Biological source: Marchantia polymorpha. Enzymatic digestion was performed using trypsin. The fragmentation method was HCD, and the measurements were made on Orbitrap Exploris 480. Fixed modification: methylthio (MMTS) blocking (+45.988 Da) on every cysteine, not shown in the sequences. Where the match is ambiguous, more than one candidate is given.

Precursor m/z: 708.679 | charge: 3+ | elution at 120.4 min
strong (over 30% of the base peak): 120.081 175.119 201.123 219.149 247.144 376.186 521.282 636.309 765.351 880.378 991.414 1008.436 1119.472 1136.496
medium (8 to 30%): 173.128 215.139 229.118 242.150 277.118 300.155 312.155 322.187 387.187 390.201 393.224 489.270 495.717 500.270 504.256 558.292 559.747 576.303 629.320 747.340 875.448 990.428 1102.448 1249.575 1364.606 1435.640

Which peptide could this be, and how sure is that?
VFEISLADLQQDEDQAFR
Confidence: 0.99
Other candidates: -

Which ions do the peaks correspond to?
175.119 → y1
322.187 → y2
393.224 → y3
521.282 → y4
636.309 → y5
765.351 → y6
880.378 → y7
1008.436 → y8
1136.496 → y9
1249.575 → y10
1364.606 → y11
1435.640 → y12
247.144 → b2
376.186 → b3
489.270 → b4
576.303 → b5
875.448 → b8
504.256 → y4-NH3
747.340 → y6-H2O
990.428 → y8-H2O
991.414 → y8-NH3
495.717 → y8-H2O²⁺
1119.472 → y9-NH3
559.747 → y9-H2O²⁺
558.292 → b5-H2O
219.149 → a2
173.128 → internal-IS-CO
201.123 → internal-IS
229.118 → internal-DL
242.150 → internal-LQ
277.118 → internal-FE
300.155 → internal-LAD
387.187 → internal-SLAD
390.201 → internal-FEI
120.081 → imm. F

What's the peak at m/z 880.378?
The signal at m/z 880.378 corresponds to y7, namely the last 7 residues (DEDQAFR), charge 1+.

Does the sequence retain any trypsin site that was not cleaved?
None present.

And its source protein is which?
Small ribosomal subunit protein eS1 (AXG93_4666s1090, A0A176W283), residues 65 to 82 (shared; other genes: 1).

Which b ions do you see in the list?
b2, b3, b4, b5 and b8.